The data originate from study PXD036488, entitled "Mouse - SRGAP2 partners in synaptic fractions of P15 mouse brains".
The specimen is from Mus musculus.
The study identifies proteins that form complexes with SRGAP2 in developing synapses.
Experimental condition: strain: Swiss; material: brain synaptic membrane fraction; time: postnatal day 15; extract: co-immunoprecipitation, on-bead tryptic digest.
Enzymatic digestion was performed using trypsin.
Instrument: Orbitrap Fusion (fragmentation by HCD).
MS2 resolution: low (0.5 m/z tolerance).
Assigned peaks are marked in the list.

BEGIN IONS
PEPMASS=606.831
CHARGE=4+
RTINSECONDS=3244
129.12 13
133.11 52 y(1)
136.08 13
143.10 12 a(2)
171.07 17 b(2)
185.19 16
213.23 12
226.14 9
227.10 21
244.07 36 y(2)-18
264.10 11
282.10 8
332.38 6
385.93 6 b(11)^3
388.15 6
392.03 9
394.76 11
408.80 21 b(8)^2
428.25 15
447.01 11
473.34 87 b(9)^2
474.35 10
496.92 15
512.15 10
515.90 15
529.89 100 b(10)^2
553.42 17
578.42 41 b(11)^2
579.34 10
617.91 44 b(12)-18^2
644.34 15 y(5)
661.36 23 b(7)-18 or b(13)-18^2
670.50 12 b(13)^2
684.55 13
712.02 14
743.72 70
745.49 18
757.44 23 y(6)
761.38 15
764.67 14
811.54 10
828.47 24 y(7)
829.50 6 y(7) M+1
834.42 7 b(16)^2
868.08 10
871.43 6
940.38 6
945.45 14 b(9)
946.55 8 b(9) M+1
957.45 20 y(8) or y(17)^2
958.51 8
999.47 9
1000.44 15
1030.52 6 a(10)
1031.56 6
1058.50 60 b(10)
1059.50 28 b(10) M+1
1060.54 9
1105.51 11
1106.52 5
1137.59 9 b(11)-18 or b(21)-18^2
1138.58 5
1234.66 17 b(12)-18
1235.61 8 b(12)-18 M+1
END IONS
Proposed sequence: GIPRSPAHELPPSQEALRLLEN 0.99
Explained intensity: 59% | Bonds covered: 10 of 21 | Protein: SLIT-ROBO Rho GTPase-activating protein 2 (Srgap2, A0A087WNM1) | Precursor neutral mass: 2423.295 Da | Order not fixed by the main ion series: G1-I2, P3-H8, P12-S13, Q14-E15, R18-E21